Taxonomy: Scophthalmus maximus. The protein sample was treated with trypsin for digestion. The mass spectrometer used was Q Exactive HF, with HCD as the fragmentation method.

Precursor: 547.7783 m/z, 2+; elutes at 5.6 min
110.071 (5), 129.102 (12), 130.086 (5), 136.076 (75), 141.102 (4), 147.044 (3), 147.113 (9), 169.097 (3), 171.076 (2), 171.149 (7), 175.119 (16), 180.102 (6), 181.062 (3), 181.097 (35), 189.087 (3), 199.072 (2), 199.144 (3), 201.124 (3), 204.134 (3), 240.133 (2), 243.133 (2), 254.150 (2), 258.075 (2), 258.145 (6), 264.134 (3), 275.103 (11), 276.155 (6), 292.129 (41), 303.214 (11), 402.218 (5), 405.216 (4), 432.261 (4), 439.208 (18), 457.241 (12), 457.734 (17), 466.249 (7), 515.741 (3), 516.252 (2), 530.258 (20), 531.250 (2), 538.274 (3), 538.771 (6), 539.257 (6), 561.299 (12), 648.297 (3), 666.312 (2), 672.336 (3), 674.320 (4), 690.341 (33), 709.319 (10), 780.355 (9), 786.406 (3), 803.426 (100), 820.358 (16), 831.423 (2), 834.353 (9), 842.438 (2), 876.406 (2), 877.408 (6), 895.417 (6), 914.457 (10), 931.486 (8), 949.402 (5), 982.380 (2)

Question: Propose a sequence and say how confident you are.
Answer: YQLEEEKR (confident, 99%)

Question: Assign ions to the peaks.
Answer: y1 = 175.119 | y2 = 303.214 | y3 = 432.261 | y4 = 561.299 | y5 = 690.341 | y6 = 803.426 | y6^2 = 402.218 | y7 = 931.486 | y7^2 = 466.249 | b2 = 292.129 | b3 = 405.216 | y5-H2O = 672.336 | y6-NH3 = 786.406 | y7-NH3 = 914.457 | y7-H2O^2 = 457.241 | y7-NH3^2 = 457.734 | b2-NH3 = 275.103 | a2 = 264.134 | precursor-H2O^2 = 538.771 | internal-EK-H2O = 240.133 | internal-LE = 243.133 | internal-EK = 258.145 | immonium Y = 136.076

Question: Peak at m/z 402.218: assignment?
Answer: m/z 402.218 is assigned as y6^2, that is, the last 6 residues (LEEEKR), charge 2+.

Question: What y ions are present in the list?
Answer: y1, y2, y3, y4, y5, y6 and y7.

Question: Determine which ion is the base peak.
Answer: That's y6 at m/z 803.426, in other words the last 6 residues (LEEEKR), charge 1+.